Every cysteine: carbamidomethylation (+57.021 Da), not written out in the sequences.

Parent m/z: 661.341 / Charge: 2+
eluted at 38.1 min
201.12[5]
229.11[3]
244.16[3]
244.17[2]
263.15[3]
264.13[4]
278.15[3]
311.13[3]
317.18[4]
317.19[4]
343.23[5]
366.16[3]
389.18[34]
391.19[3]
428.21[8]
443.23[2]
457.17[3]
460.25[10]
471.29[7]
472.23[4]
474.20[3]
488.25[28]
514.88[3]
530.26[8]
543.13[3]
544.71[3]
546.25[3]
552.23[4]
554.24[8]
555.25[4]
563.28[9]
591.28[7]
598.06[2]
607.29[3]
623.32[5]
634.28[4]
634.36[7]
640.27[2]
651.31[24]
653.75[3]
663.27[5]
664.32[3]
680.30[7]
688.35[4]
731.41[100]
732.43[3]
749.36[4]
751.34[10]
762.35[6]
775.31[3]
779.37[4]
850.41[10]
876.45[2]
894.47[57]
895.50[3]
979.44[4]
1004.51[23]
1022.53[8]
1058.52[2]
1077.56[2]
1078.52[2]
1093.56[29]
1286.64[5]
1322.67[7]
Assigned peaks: y2 +PK (244.16), y3 +V (343.23), y4 +Q (471.29), y5 +Y (634.36), y6 +P (731.41), y7 +Y (894.47), y8 +Q (1022.53), y9 +A (1093.56), b2 +VE (229.11), b4 +AQ (428.21), b5 +Y (591.28), b8 +PYQ (979.44), b9 +V (1078.52), a2 (201.12), a5 (563.28), int(QYP) (389.18), int(YQV) (391.19), int(PYQV) (488.25)
Candidate: VEAQYPYQVPK (prob. 0.99)
Chemical formula: C62H92N14O18
Share of listed intensity explained: 58%
Bond coverage: 8 of 10
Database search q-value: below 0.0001
Measured neutral mass: 1320.667 Da

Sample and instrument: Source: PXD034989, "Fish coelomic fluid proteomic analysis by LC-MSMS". Enzymatic digestion was performed using trypsin. MS used: timsTOF Pro.